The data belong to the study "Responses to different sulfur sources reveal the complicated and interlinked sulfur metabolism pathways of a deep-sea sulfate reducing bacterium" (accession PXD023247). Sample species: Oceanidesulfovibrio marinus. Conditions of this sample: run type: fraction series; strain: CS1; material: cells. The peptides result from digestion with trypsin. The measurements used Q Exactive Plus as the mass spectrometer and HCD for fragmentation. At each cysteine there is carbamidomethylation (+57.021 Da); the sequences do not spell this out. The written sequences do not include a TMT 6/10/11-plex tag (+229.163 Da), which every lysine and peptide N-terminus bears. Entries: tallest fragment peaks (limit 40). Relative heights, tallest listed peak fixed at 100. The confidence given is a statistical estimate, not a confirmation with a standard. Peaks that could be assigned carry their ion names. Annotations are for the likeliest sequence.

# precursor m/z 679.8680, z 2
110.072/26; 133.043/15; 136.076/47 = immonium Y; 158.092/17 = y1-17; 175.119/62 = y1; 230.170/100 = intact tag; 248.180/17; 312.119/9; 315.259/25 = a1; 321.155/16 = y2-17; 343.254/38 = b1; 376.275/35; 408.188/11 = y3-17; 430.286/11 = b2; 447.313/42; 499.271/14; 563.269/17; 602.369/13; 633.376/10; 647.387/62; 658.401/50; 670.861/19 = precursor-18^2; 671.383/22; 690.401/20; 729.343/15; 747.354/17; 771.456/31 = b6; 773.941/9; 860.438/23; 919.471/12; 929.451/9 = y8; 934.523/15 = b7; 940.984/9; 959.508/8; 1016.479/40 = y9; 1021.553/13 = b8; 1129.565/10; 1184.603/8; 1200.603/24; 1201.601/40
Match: ISGNGLYSYR
Certainty: secure, 99%
Lower-ranked matches: none
PTMs: only the fixed ones
Elemental formula: C58[13C]4H96N15[15N]O18
Monoisotopic mass: 1357.7193 Da
Precursor mass error: +1.6 ppm
Intensity explained: 46%
Bonds covered: 6 of 9
Observed mass: 1357.721 Da
Stretches of unproven order: G3-L6